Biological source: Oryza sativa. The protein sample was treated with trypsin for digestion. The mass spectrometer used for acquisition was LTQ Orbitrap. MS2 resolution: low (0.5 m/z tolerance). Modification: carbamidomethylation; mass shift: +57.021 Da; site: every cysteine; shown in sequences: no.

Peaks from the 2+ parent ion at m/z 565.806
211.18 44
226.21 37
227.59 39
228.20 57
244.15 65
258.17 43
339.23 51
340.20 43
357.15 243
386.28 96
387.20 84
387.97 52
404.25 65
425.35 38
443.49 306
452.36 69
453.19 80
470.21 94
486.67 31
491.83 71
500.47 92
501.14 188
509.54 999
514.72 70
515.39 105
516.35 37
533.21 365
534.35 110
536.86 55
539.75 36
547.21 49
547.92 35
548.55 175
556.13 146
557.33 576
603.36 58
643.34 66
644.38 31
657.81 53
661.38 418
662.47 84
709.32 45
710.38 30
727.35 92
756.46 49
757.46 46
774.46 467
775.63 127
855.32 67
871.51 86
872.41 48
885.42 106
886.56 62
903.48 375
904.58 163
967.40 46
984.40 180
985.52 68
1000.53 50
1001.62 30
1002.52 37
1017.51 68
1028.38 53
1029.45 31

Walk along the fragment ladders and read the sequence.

Precursor m/z 565.806, charge 2+, neutral mass 1129.597 Da.

y series, read from the C-terminus, beginning at water plus a proton (19.018):
y(n) 404.25: +385.23 = residues left unassigned
y(n) 533.21: +128.96 = E
y(n) 661.38: +128.17 = K/Q
y(n) 774.46: +113.08 = L/I
y(n) 903.48: +129.02 = E
y(n) 1017.51: +114.03 = N
End of the y ladder to MH+: 113.09 = L/I

Series: b; read from: N-terminus; start: a proton (1.007):
b2 228.20: +227.19 = a gap that may be A + R, or K/Q + V, or L/I + N (this step gives no order)
b3 357.15: +128.95 = E
b4 470.21: +113.06 = L/I
b6 727.35: +257.14 = a gap that may be A + W, or C(+57.02) + P, or E + K/Q, or R + T (this step gives no order)
b7 855.32: +127.97 = K/Q
b8 984.40: +129.08 = E
From the last b ion to the whole peptide (MH+ - H2O): 128.19 = K/Q

The match is the peptide INELKEQEK. Its calculated mass is 1129.598 Da. Telling L from I or K from Q takes more than these masses.

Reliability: 99%
Explained peaks: b2-NH3 = 211.18; b2 = 228.20; b3-H2O = 339.23; b3 = 357.15; y3 = 404.25; b4-NH3 = 453.19; b4 = 470.21; y8-H2O^2 = 500.47; y8^2 = 509.54; y4 = 533.21; y4 M+1 = 534.35; y5-H2O = 643.34; y5 = 661.38; y5 M+1 = 662.47; b6-H2O = 709.32; b6 = 727.35; y6-H2O = 756.46; y6 = 774.46; y6 M+1 = 775.63; b7 = 855.32; y7-H2O = 885.42; y7-H2O M+1 = 886.56; y7 = 903.48; y7 M+1 = 904.58; b8-NH3 = 967.40; b8 = 984.40; b8 M+1 = 985.52; y8-NH3 = 1000.53; y8-NH3 M+1 = 1001.62; y8 = 1017.51